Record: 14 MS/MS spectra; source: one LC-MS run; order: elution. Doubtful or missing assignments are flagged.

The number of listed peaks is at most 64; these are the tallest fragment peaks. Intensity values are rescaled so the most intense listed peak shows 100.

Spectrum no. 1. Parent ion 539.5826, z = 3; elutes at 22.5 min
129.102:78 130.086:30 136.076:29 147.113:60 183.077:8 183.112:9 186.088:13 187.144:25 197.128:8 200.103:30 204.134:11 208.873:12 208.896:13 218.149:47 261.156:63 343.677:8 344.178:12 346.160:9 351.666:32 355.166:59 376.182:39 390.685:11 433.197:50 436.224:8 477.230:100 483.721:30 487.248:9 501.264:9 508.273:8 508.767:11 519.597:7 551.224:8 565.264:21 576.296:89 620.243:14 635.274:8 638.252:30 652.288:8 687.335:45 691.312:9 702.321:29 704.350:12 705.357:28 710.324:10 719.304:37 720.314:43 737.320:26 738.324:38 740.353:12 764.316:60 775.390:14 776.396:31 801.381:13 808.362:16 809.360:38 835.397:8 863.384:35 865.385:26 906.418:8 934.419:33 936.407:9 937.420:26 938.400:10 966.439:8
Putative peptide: none found

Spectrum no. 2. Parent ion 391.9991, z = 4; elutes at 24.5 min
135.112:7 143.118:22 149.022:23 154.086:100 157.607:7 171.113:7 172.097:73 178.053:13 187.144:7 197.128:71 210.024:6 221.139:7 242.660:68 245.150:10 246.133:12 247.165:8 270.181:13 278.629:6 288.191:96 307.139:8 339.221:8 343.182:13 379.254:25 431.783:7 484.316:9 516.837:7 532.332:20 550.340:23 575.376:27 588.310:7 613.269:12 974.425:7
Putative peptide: none found

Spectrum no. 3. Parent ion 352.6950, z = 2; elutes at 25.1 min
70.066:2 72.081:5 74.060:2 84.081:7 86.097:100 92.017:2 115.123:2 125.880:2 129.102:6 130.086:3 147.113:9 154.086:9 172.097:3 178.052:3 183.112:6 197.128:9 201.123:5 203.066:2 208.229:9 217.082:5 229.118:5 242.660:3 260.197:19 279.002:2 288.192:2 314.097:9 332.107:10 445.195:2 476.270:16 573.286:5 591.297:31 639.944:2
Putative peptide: unidentified

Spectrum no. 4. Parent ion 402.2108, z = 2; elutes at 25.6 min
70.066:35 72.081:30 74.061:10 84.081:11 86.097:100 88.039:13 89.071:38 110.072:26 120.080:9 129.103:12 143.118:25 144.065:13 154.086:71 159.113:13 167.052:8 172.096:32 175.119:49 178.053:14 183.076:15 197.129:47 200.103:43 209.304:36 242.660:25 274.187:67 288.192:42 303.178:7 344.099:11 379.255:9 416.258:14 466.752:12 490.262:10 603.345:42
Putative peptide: no confident match

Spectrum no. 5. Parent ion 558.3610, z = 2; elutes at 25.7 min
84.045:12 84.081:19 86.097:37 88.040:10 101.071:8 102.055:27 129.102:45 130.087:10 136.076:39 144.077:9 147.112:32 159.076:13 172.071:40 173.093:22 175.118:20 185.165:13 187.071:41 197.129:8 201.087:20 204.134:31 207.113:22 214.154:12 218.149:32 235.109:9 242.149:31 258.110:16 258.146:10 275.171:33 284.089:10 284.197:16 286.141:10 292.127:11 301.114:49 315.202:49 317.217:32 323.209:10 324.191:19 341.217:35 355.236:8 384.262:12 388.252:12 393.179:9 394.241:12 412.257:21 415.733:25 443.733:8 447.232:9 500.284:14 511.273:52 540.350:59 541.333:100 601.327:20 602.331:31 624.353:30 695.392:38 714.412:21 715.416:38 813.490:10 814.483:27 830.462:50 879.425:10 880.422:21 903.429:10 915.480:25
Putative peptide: unknown
Part of the spectrum fits: NGEVLTGQPAK (2+, m/z 557.30): y1 147.112, b2 172.071, y2 218.149, b3 301.114, y3 315.202, y5 500.284, y6 601.327, y7 714.412

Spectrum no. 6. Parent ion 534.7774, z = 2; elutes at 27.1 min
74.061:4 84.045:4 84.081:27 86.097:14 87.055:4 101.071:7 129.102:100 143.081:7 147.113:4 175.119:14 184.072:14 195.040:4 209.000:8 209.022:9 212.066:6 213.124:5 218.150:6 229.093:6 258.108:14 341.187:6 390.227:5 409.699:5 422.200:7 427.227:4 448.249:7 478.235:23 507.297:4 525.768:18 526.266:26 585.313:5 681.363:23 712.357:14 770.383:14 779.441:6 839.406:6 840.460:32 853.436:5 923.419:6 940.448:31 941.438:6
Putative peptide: unknown

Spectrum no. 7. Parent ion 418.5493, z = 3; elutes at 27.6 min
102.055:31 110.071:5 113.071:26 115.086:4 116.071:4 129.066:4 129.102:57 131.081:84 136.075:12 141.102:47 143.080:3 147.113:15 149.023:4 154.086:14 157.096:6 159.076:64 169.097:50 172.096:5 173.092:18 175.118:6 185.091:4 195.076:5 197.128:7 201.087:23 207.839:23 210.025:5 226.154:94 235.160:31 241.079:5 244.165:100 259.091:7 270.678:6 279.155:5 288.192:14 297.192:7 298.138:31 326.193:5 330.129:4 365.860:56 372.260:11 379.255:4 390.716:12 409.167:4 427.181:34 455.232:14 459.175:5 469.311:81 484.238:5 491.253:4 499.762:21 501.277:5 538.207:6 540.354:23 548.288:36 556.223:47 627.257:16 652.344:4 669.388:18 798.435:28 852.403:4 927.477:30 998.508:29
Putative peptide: unknown

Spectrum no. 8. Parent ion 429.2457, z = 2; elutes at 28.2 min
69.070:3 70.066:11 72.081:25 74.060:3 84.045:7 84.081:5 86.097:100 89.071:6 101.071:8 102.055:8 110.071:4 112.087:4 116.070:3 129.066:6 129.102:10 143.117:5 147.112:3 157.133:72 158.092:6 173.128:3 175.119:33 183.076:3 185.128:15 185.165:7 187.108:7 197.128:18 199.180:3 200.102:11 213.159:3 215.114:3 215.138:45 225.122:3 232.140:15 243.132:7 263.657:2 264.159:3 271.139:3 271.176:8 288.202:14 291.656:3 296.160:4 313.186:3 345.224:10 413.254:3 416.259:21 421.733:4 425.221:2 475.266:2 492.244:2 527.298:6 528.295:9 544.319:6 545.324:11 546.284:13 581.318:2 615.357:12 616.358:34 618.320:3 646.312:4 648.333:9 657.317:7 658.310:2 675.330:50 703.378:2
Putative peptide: EIAQAIGR [95%]
Calculated mass: 856.4767 Da
Share of listed intensity explained: 42%
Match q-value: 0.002
Ion assignments:
y1: 175.119
y2: 232.140
y3: 345.224
y4: 416.259
y5: 544.319
y6: 615.357
b2: 243.132
y1-NH3: 158.092
y2-NH3: 215.114
y5-NH3: 527.298
b2-H2O: 225.122
b3-H2O: 296.160
a1: 102.055
a2: 215.138
int(AQA): 271.139
int(IAQ): 313.186
immonium E-H2O: 84.045
immonium L/I: 86.097
immonium Q: 101.071
immonium R-NH3: 112.087

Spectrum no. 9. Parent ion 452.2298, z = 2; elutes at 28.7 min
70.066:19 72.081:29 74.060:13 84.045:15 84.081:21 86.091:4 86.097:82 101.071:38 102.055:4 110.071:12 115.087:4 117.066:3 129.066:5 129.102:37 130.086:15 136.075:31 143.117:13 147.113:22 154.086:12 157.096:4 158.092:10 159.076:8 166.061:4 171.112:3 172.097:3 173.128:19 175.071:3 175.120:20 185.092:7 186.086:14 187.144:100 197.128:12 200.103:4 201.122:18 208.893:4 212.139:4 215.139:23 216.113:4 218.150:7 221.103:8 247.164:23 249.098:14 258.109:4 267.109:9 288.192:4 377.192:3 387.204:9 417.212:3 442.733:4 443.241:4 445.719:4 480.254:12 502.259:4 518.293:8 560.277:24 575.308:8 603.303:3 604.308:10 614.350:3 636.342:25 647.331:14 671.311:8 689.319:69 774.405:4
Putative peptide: unassigned

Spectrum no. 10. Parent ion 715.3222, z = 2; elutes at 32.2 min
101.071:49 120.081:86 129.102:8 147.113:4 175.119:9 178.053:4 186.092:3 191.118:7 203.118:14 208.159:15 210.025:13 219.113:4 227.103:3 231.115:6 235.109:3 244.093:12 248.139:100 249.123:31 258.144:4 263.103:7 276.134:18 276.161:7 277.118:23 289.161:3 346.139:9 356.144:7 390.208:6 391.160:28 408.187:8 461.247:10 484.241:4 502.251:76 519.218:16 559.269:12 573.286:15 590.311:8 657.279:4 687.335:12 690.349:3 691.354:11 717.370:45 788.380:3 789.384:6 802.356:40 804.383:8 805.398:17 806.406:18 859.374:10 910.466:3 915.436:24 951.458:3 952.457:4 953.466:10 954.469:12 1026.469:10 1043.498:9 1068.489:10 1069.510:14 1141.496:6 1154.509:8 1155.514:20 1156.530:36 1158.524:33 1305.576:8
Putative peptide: none found

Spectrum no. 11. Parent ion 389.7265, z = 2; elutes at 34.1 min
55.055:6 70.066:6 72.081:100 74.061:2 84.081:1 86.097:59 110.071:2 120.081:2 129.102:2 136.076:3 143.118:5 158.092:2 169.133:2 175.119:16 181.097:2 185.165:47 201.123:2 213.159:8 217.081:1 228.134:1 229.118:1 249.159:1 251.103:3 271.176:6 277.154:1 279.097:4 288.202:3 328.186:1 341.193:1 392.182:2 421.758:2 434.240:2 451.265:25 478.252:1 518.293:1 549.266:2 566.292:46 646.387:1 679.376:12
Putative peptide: unknown

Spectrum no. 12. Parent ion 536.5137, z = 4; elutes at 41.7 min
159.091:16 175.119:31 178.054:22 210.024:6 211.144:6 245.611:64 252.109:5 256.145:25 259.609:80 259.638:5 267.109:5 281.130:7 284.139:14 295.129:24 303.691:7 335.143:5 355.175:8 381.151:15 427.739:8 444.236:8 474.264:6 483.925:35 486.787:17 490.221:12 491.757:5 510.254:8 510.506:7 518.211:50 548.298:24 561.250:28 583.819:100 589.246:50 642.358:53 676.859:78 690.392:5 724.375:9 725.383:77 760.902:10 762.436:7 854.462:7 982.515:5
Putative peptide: unassigned

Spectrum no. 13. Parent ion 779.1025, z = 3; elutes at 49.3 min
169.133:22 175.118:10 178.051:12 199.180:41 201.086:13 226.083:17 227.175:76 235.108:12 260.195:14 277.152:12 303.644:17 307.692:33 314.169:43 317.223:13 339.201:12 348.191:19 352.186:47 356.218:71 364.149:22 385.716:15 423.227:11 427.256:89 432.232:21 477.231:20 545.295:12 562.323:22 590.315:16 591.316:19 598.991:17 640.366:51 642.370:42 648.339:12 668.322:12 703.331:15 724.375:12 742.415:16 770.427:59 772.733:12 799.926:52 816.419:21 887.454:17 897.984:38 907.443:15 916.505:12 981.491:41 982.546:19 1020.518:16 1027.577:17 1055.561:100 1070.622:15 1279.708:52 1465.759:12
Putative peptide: unidentified

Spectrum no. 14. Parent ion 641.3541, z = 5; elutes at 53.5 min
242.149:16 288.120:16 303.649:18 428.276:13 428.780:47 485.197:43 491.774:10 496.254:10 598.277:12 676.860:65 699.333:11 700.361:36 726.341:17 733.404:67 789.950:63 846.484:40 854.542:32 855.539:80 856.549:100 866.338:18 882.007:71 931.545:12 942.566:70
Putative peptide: not identified

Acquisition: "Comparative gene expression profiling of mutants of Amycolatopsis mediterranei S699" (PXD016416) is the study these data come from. Source species: Amycolatopsis mediterranei S699. Proteome profiling compares wild type Amycolatopsis mediterranei S699 with the mutant DCO#34, which produces 24-desmethylrifamycin B, at 42 h and 96 h of growth to study how rifamycin and its analog are made. A strain that does not produce the analog serves as negative control. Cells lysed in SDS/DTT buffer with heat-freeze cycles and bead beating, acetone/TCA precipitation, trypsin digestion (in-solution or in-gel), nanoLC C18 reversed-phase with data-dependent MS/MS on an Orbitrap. Enzymatic digestion was performed using trypsin. Which instrument? Q Exactive.